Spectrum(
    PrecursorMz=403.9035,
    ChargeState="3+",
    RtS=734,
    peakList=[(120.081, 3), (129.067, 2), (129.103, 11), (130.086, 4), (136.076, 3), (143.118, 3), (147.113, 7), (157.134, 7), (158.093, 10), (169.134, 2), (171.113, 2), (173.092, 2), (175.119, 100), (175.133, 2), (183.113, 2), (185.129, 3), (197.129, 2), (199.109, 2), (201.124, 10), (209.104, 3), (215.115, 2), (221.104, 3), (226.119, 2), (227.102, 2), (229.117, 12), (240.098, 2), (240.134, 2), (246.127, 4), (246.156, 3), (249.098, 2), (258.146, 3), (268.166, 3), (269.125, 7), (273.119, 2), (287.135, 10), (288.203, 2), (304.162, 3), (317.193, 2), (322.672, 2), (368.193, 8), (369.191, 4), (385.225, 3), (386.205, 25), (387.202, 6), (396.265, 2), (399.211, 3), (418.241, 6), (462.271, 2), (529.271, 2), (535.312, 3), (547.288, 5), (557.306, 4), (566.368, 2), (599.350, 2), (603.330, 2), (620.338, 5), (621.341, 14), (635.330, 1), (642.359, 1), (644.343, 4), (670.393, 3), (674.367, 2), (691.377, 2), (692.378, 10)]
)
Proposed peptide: VAKPVAPETAAR (prob. 0.99)
Modifications: none | Calculated mass: 1208.6877 Da | Precursor error: +0.8 ppm | Share of listed intensity explained: 40% | Precursor neutral mass: 1208.689 Da
Peak assignments: 143.12 a2 | 158.09 y1-17 | 171.11 b2 | 175.12 y1 | 246.16 y2 | 268.17 internal PVA | 317.19 y3 | 322.67 y6^2 | 396.27 b4 | 399.21 y8-17^2 | 418.24 y4 | 529.27 y5-18 | 547.29 y5 | 566.37 b6 | 644.34 y6

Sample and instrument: The material is from Moorella thermoacetica ATCC 39073. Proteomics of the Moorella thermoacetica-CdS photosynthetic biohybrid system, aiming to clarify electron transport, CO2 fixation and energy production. Sample conditions: strain: ATCC 39073. Protein digestion was performed with trypsin. Run on Orbitrap Fusion Lumos, fragmented with HCD.